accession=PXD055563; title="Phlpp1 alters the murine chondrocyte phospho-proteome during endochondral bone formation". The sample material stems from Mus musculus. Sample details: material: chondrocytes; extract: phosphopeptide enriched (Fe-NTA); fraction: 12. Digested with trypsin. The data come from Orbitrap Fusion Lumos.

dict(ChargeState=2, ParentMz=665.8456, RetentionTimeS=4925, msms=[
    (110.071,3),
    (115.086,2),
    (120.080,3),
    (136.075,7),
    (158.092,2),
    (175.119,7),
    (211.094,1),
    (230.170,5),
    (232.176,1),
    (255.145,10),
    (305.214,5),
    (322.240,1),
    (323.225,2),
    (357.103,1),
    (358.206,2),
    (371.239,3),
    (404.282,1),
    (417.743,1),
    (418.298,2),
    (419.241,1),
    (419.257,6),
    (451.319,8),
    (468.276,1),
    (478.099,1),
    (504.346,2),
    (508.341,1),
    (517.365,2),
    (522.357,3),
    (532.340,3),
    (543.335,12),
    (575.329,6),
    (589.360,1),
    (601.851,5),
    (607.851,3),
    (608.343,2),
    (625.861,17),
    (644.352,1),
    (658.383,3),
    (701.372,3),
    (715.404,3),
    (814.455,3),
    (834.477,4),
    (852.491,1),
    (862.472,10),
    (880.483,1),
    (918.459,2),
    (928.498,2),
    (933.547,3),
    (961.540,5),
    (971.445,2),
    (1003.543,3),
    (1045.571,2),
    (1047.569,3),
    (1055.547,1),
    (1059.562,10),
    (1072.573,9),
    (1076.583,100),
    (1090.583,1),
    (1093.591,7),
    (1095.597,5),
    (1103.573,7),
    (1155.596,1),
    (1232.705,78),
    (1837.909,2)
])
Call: [TMTpro]-NIGS[Phospho]GFVPR (prob. 99%)
Modified residues: a TMTpro tag on the N-terminus and phosphorylation on S4
Elemental formula: C50[13C]7H93N14[15N]2O18P
Error: -0.0 ppm
Backbone bonds with an ion: 6 of 8
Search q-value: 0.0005
From protein: Mitogen-activated protein kinase kinase kinase 8 (Map3k8, Q07174)
Species: Mus musculus
Neutral mass: 1329.677 Da
Stretches of unproven order: G5-F6, V7-P8
Fragment annotation:
175.119 → y1
371.239 → y3
575.329 → y5
419.257 → b1
532.340 → b2
589.360 → b3
158.092 → y1-NH3
255.145 → y2-NH3
644.352 → y6-H3PO4
701.372 → y7-H3PO4
814.455 → y8-H3PO4
658.383 → b4-H3PO4
715.404 → b5-H3PO4
862.472 → b6-H3PO4
961.540 → b7-H3PO4
504.346 → a2
120.080 → Imm-F
305.214 → tag ion